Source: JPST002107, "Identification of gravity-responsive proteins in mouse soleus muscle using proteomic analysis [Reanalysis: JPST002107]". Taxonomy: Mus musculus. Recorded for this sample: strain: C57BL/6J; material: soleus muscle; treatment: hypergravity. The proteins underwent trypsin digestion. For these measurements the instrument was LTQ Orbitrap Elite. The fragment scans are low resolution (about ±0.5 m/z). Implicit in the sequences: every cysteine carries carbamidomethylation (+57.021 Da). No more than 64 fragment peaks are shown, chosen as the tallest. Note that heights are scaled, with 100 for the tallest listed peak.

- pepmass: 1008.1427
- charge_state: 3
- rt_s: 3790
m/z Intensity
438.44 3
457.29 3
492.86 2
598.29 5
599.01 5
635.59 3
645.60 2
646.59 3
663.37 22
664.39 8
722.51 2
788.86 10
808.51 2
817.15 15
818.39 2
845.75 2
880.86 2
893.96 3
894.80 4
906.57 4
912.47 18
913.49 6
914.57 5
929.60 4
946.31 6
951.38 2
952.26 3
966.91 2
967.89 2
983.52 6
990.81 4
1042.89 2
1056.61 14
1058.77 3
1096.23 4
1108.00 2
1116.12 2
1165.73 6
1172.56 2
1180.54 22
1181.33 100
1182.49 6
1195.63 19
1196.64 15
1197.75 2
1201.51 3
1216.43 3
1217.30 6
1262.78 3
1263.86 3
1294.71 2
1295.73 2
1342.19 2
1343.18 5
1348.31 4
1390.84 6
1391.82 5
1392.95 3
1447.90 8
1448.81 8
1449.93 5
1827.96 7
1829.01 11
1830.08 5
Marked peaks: -
Peptide: unknown